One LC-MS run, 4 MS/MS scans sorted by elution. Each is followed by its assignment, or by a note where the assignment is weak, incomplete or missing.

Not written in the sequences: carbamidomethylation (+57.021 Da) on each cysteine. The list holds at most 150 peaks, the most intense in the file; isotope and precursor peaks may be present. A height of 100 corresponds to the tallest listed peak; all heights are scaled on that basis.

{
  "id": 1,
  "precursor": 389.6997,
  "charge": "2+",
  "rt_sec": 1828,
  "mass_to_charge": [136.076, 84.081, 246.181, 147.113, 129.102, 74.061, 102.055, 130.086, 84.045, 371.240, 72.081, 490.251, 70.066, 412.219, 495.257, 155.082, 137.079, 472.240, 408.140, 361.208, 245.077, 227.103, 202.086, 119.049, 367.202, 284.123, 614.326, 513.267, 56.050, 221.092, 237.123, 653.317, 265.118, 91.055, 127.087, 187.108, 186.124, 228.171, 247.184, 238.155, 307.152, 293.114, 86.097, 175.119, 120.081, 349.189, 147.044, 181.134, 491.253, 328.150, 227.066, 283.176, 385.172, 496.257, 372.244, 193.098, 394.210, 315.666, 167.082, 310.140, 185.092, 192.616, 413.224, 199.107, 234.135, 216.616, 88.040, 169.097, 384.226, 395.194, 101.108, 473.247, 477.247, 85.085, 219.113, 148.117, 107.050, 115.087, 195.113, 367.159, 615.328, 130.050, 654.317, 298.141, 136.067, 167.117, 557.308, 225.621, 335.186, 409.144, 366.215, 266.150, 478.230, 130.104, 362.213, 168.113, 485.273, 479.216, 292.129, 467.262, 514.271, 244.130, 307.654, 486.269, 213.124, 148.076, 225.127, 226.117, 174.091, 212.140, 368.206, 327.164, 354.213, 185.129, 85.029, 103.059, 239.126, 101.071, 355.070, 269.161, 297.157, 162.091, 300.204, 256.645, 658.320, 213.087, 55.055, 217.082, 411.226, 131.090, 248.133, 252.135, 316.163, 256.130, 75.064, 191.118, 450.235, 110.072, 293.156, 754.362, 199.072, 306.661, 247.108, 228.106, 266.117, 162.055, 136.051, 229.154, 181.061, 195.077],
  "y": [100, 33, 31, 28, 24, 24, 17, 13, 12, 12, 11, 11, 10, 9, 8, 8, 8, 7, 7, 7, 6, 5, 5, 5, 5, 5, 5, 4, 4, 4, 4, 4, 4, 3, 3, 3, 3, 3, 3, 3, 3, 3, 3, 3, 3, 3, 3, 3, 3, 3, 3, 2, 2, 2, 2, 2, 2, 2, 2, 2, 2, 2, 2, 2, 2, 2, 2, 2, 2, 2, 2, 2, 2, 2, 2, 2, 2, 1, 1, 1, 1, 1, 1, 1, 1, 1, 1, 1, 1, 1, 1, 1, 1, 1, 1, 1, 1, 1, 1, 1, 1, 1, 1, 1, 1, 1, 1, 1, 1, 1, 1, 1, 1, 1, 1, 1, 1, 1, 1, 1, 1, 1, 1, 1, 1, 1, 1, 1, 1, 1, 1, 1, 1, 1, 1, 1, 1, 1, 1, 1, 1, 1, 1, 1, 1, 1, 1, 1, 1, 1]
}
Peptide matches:
* YGADPVR at M+1 - uncertain, 55%
Peak annotations: 70.066: immonium P; 72.081: immonium V; 88.040: immonium D; 136.076: immonium Y; 137.079: immonium Y+i; 175.119: y1; 193.098: a2; 221.092: b2; 284.123: internal ADP; 292.129: b3; 354.213: y3-NH3; 371.240: y3; 372.244: y3+i; 486.269: y4; 557.308: y5; 614.326: y6; 615.328: y6+i

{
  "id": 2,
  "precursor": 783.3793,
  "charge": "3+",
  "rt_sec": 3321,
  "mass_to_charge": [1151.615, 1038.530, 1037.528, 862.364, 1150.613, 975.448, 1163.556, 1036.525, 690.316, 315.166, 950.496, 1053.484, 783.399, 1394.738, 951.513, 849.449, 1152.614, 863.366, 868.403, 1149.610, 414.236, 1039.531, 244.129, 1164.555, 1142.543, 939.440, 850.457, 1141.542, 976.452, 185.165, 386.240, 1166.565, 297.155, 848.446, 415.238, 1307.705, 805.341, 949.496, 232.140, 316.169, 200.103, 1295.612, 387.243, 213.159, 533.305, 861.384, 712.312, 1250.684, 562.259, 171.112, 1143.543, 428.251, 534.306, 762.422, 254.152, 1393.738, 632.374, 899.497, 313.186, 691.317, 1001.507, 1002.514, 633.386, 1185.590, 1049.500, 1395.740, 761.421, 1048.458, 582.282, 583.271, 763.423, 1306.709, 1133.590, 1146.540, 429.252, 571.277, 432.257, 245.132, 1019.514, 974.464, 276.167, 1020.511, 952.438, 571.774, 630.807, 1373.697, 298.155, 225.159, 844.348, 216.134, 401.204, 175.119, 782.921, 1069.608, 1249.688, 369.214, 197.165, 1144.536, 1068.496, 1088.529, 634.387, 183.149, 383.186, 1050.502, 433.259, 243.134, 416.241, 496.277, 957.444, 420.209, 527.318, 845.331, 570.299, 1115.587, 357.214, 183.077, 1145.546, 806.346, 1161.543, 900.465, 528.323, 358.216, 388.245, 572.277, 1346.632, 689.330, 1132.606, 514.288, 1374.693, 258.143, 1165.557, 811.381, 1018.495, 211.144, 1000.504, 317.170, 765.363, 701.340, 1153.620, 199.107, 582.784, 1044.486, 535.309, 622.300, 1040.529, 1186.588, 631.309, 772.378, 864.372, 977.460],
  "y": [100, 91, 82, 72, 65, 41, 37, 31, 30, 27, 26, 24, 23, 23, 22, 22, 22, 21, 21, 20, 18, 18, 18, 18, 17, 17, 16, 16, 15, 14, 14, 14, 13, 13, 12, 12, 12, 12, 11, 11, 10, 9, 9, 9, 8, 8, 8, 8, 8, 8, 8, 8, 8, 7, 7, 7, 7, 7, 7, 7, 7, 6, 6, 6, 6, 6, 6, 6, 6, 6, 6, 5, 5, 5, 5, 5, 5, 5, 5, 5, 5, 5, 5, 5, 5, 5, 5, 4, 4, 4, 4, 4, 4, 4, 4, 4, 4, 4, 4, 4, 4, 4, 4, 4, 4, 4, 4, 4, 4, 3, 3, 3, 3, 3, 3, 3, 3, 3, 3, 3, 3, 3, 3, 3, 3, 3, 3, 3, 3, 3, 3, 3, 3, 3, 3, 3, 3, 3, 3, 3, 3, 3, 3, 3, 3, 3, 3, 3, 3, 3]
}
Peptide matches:
* LVTAEEKYDNPLIGDGATNN[Deamidated]GR - probable, 85%
* LVTAEEKYDNPLIGDGATN[Deamidated]NGR - outside chance, 10%
Localization is not certain.
Peak annotations, assuming the first: 175.119: y1; 185.165: a2; 213.159: b2; 232.140: y2; 401.204: internal VTAE; 496.277: b5-H2O; 514.288: b5; 562.259: y5; 582.282: b10(2+); 582.784: b10(2+)+i; 622.300: b11-NH3(2+); 630.807: b11(2+); 631.309: b11(2+)+i; 690.316: y7; 691.317: y7+i; 805.341: y8; 806.346: y8+i; 844.348: y9-H2O; 845.331: y9-NH3; 862.364: y9; 863.366: y9+i; 864.372: y9+2i; 957.444: y10-H2O; 975.448: y10; 976.452: y10+i; 977.460: y10+2i; 1068.496: y20(2+); 1088.529: y11; 1146.540: b10-NH3; 1163.556: b10; 1164.555: b10+i; 1165.557: b10+2i; 1185.590: y12; 1186.588: y12+i; 1373.697: b12; 1374.693: b12+i

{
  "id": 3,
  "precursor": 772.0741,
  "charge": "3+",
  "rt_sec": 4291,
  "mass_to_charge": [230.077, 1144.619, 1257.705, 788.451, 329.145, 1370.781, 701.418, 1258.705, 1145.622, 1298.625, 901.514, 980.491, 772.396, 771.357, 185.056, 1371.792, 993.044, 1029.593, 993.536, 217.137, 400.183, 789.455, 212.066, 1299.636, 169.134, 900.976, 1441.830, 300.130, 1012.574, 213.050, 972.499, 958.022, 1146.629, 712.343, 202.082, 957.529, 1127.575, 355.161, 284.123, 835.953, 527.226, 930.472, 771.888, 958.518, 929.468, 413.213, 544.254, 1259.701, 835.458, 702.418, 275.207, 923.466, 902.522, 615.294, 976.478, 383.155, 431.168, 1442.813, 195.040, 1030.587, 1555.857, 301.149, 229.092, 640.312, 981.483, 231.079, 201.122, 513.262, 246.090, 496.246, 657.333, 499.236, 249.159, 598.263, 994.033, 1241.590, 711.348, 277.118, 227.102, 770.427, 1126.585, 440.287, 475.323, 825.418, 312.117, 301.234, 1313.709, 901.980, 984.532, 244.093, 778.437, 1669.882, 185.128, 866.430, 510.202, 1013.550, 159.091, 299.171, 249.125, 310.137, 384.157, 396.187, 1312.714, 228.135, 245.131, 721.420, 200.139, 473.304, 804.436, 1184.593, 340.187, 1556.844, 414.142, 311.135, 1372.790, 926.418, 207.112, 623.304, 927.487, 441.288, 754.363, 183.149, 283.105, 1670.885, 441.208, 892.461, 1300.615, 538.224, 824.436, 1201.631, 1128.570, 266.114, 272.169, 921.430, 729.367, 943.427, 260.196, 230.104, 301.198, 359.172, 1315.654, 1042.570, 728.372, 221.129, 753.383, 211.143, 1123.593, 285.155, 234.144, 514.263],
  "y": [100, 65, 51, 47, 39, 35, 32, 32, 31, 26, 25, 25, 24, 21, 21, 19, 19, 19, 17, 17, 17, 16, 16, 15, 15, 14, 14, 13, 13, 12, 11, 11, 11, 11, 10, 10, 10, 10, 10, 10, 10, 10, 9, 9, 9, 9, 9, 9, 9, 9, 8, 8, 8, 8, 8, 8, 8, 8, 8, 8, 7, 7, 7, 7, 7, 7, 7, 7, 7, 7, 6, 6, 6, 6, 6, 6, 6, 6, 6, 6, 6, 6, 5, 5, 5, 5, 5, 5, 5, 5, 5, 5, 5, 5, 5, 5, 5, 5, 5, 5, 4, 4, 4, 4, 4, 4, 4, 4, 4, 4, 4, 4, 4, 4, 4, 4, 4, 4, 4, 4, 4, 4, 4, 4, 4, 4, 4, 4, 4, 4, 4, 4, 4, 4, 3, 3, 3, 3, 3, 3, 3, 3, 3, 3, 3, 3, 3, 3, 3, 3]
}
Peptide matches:
* DNVALMNNALIDQISPETVKK at M+1 - secure, 99%
Peak annotations: 185.128: internal AL; 201.122: internal IS; 202.082: a2; 212.066: b2-H2O; 213.050: b2-NH3; 217.137: internal LM-CO; 227.102: internal PE; 229.092: internal NN; 230.077: b2; 231.079: b2+i; 244.093: internal DQ; 245.131: internal LM; 246.090: internal MN; 275.207: y2; 285.155: internal NVA; 299.171: internal NAL; 300.130: internal NNA; 301.149: a3; 311.135: b3-H2O; 312.117: b3-NH3; 329.145: b3; 359.172: internal LMN; 383.155: b4-NH3; 384.157: b4-NH3+i; 400.183: b4; 413.213: internal NNAL; 431.168: internal MNNA; 475.323: y4; 496.246: b5-NH3; 513.262: b5; 514.263: b5+i; 701.418: y6; 702.418: y6+i; 721.420: y13(2+); 778.437: y14(2+); 788.451: y7; 789.455: y7+i; 835.458: y15(2+); 835.953: y15(2+)+i; 892.461: y16-NH3(2+); 900.976: y16(2+); 943.427: b9; 957.529: y17(2+); 958.022: y17(2+)+i; 958.518: y17(2+)+2i; 984.532: y18-NH3(2+); 993.044: y18(2+); 1012.574: y9-NH3; 1029.593: y9; 1030.587: y9+i; 1042.570: y19(2+); 1144.619: y10; 1145.622: y10+i; 1146.629: y10+2i; 1257.705: y11; 1258.705: y11+i; 1259.701: y11+2i; 1370.781: y12; 1371.792: y12+i; 1372.790: y12+2i; 1441.830: y13; 1555.857: y14

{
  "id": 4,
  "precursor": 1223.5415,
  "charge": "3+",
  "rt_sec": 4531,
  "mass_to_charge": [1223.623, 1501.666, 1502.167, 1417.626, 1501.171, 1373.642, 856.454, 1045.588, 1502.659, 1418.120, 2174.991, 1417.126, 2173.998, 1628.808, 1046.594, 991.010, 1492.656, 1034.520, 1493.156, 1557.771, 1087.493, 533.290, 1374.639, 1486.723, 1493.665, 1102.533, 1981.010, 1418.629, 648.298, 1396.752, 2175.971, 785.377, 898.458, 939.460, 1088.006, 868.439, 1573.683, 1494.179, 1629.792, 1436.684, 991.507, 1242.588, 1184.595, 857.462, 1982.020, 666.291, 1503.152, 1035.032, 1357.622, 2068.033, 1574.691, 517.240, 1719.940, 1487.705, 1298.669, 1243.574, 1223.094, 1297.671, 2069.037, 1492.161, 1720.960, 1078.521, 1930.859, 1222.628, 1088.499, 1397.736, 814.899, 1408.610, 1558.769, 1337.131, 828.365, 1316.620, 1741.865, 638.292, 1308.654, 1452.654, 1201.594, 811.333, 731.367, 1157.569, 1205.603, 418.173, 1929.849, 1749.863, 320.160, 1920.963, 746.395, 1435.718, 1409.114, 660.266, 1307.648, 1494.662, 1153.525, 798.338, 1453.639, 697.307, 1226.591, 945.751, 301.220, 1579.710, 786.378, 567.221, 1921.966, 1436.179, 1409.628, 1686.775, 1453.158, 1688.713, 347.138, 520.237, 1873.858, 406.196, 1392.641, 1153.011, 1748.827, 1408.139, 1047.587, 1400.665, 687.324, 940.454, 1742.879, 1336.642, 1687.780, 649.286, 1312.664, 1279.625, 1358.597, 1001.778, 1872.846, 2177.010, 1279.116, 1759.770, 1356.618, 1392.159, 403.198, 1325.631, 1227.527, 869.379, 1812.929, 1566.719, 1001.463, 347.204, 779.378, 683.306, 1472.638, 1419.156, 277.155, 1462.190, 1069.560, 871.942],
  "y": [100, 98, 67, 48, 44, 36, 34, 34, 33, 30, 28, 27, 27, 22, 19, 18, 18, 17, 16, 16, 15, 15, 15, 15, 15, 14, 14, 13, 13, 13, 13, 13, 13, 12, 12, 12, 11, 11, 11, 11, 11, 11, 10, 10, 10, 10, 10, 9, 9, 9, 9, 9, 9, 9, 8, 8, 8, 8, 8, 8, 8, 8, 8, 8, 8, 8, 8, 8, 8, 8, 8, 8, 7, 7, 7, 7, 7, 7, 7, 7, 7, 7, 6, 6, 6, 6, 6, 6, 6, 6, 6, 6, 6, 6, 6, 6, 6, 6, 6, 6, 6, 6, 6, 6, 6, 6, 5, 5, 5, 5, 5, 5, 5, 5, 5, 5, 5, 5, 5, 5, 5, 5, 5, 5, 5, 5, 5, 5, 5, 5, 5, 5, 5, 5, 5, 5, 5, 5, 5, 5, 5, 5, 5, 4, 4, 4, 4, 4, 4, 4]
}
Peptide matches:
* MSQYGVPAPTNSEMPFGGELSEDNTELHDWTAR at M+2 - secure, 98%
Peak annotations: 320.160: internal YGV; 347.138: b3; 347.204: y3; 533.290: y4; 567.221: b5; 648.298: y5; 660.266: internal PTNSEM; 666.291: b6; 785.377: y6; 786.378: y6+i; 898.458: y7; 1087.493: y19(2+); 1153.011: y20(2+); 1242.588: y10; 1357.622: y11; 1408.139: y25-H2O(2+); 1408.610: y25-NH3(2+); 1409.114: y25-NH3(2+)+i; 1409.628: y25-NH3(2+)+2i; 1417.126: y25(2+); 1417.626: y25(2+)+i; 1418.120: y25(2+)+2i; 1418.629: y25(2+)+3i; 1452.654: y26(2+); 1453.158: y26(2+)+i; 1492.161: y27-H2O(2+); 1492.656: y27-NH3(2+); 1493.156: y27-NH3(2+)+i; 1493.665: y27-NH3(2+)+2i; 1494.179: y27-NH3(2+)+3i; 1501.171: y27(2+); 1501.666: b28-NH3(2+); 1502.167: b28-NH3(2+)+i; 1502.659: b28-NH3(2+)+2i; 1503.152: b28-NH3(2+)+3i; 1573.683: y13; 1574.691: y13+i; 1686.775: y14; 1687.780: y14+i; 1759.770: y32-NH3(2+); 1872.846: y16; 1873.858: y16+i; 1929.849: y17; 1930.859: y17+i; 2173.998: y19; 2174.991: y19+i

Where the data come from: Material from Segatella baroniae B14 was analysed. Conditions of this sample: strain: B14; material: cells; medium: M2-B. Enzymatic digestion was performed using trypsin. Mass spectrometer: Q Exactive HF. Fragmentation method: HCD.